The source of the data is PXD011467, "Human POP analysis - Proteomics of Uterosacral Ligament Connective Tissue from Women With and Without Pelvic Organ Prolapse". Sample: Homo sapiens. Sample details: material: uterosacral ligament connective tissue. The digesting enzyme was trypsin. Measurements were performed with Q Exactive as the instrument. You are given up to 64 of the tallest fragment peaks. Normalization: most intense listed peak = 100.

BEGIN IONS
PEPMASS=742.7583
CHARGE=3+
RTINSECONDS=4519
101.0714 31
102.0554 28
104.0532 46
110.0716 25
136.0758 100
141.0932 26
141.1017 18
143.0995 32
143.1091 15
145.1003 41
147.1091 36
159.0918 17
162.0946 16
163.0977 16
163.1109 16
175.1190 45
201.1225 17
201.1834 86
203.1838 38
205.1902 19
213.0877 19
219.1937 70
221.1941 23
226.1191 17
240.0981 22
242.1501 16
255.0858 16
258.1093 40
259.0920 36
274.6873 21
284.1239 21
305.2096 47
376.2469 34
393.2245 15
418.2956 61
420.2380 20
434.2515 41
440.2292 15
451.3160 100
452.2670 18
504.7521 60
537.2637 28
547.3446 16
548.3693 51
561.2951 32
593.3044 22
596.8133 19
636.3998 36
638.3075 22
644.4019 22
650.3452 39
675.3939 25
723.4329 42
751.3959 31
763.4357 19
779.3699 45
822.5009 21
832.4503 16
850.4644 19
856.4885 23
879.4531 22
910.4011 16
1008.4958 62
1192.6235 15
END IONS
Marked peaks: 101.0714 [immonium Q], 102.0554 [immonium E], 104.0532 [immonium M], 305.2096 [whole tag], 420.2380 [b1], 451.3160 [y1], 636.3998 [y3], 638.3075 [b3], 723.4329 [y4], 751.3959 [b4], 822.5009 [y5], 879.4531 [b5], 1008.4958 [b6], 1192.6235 [b8]
What it could be:
#1 (+304.21)-DMSIQELAVLVSGQK(+304.21) 0.99
Modifications: an iTRAQ 8-plex tag on the N-terminus and an iTRAQ 8-plex tag on K15
Chemical formula: C83[13C]14H168N24[15N]2O30S
Calculated monoisotopic mass: 2225.2551 Da
Error: -0.9 ppm
Explained intensity: 26%
Protein match: Periplakin (PPL, O60437)
Organism: Homo sapiens
Measured neutral mass: 2225.253 Da